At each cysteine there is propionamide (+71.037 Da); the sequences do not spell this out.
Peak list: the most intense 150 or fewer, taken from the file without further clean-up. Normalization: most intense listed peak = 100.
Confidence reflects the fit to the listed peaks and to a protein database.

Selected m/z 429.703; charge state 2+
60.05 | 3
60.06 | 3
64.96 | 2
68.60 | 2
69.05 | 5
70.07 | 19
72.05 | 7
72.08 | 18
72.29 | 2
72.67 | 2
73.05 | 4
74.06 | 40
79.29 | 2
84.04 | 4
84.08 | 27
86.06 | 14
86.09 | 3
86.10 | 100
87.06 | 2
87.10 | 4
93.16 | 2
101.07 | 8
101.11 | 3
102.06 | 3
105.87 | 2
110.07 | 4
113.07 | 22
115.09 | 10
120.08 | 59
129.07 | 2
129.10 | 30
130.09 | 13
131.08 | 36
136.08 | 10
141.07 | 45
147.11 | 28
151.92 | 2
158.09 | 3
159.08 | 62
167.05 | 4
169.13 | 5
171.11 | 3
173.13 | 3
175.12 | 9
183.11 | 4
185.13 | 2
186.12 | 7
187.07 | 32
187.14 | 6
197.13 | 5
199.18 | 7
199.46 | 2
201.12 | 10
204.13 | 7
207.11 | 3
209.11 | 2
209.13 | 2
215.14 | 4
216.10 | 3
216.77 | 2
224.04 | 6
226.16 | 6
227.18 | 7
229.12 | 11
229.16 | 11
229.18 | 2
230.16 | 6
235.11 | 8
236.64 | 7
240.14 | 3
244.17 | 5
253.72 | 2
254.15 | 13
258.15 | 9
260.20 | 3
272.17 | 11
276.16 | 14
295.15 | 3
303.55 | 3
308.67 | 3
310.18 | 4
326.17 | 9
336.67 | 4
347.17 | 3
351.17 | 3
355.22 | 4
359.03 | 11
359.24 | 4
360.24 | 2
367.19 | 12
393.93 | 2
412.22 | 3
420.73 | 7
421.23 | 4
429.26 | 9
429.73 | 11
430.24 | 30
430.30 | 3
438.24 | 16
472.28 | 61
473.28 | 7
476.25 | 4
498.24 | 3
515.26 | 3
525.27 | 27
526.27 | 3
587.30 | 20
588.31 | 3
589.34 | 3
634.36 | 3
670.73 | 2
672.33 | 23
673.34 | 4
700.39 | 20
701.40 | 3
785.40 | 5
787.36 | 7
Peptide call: ADFSAGYK 99%
Modified residues: none | Elemental formula: C39H55N9O13 | Intensity explained: 30% | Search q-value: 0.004 | Protein: Short/branched chain specific acyl-CoA dehydrogenase, mitochondrial (ACADSB, Q5EAD4) | Protein positions: 223-230 | Protein's organism: Bos taurus | Measured neutral mass: 857.391 Da | Specificity: one end was not made by the enzyme | Order taken from the database: none
Assigned peaks: 60.05 [Imm-S], 84.08 [Imm-K-NH3], 101.11 [Imm-K], 120.08 [Imm-F], 129.10 [y(1)-H2O], 130.09 [y(1)-NH3], 136.08 [Imm-Y], 147.11 [y(1)], 159.08 [a(2)], 187.07 [b(2)], 216.10 [int(SAG)], 310.18 [y(2)], 336.67 [y(6)^2], 367.19 [y(3)], 438.24 [y(4)], 525.27 [y(5)], 526.27 [y(5) 13C], 672.33 [y(6)], 787.36 [y(7)]

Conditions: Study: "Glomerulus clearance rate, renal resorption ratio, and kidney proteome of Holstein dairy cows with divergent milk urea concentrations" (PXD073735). The sample comes from Bos taurus. Sample details: strain: German Holstein; material: kidney cortex and medulla; medium: total mixed ration, 15% crude protein. Protein cleavage by trypsin. Instrument used: Q Exactive HF.